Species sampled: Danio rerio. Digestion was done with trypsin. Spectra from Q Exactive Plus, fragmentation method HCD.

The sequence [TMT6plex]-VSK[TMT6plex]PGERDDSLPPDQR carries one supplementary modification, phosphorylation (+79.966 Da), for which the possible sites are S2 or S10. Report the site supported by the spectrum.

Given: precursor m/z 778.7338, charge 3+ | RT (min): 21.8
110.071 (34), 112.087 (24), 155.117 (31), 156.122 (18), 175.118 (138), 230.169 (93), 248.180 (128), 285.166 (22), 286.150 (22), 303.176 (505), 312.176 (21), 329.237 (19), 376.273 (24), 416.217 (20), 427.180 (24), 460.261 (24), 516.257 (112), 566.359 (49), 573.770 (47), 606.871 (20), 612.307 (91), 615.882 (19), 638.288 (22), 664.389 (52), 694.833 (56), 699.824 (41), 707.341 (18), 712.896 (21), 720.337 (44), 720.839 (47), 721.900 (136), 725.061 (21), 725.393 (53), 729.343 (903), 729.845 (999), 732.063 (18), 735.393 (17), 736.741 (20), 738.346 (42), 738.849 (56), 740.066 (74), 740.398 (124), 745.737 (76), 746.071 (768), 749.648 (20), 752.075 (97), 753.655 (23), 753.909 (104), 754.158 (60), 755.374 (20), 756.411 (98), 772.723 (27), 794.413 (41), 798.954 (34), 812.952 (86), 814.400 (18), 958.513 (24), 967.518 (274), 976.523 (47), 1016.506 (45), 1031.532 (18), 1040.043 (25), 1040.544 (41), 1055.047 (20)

The modification is assigned to S10: [TMT6plex]-VSK[TMT6plex]PGERDDS[Phospho]LPPDQR. b7(2+) at 606.871, b8(2+) at 664.389 and b9(2+) at 721.900 can be explained by S10 but not by S2.

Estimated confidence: very strong
Peak annotations: imm(R-17) at 112.087; y1 at 175.118; tag ion at 230.169; y2-18 at 285.166; y2-17 at 286.150; y2 at 303.176; b1 at 329.237; b7(2+) at 606.871; y5 at 612.307; b8(2+) at 664.389; b9-18(2+) at 712.896; b9(2+) at 721.900; y6 at 725.393; parent-98(3+) at 746.071; b10-98(2+) at 756.411; parent-18(3+) at 772.723; y7-98 at 794.413; b11-98(2+) at 812.952; b14-98(2+) at 967.518; b14(2+) at 1016.506